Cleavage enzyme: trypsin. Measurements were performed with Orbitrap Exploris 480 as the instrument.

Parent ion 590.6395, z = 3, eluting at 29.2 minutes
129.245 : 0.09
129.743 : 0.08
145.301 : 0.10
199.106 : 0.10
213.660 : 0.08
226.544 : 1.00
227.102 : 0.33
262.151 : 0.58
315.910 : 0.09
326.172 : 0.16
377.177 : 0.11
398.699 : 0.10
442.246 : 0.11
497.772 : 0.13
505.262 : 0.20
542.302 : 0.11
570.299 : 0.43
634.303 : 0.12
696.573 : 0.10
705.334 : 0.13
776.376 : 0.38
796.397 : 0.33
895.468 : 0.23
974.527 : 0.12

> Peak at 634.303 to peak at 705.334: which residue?
Subtraction gives 71.031, which matches the residue mass of alanine (A) (71.037).

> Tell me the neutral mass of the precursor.
M = (m/z − 1.00728) × 3 = 1768.897 Da.

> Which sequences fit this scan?
RGEVQPEVVAAETQEK
Posterior probability: 99%

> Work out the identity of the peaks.
199.11 is int. PE-CO; 227.10 is int. PE; 326.17 is int. PEV; 398.70 is b7^2; 442.25 is b4; 497.77 is b9^2; 505.26 is y4; 542.30 is a5; 570.30 is b5; 634.30 is y5; 705.33 is y6; 776.38 is y7; 796.40 is b7; 895.47 is b8; 974.53 is y9

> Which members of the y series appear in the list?
y4, y5, y6, y7 and y9.

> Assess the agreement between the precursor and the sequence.
We calculate m/z 590.6391, so the error is +0.6 ppm.